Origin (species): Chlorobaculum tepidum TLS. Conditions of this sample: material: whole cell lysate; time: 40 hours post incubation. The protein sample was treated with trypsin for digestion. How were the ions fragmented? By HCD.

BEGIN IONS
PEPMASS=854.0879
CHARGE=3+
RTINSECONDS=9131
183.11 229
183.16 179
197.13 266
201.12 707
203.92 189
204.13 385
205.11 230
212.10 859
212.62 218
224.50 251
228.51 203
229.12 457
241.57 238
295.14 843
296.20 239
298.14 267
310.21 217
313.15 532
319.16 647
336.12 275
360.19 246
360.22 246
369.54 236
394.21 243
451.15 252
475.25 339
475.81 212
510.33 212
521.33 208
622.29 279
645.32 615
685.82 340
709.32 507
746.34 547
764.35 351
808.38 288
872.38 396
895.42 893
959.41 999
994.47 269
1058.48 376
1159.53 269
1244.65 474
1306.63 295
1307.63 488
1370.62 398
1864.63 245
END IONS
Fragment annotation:
y(9)	959.41
y(9)-CH4SO	895.42
int PNT-H2O	295.14
a(2)	201.12
y(3)	319.16
y(7)-CH4SO	645.32
b(7)-H2O	746.34
int PNT	313.15
y(7)	709.32
b(2)	229.12
y(13)	1370.62
y(8)	872.38
y(2)	204.13
y(10)	1058.48
b(7)	764.35
y(13)(2+)	685.82
y(5)	475.25
y(13)-CH4SO	1306.63
y(8)-CH4SO	808.38
y(6)	622.29
int DGY	336.12
y(11)	1159.53
int DGYD	451.15
Best hit: LDGYDVTLLTVPNTVSYSM(ox)GVDGK
Match confidence: 0.99
Modifications: oxidation on M19
Elemental formula: C112H178N26O40S
Monoisotopic mass: 2559.2414 Da
Precursor mass error: +0.2 ppm
Backbone bonds with an ion: 12 of 23
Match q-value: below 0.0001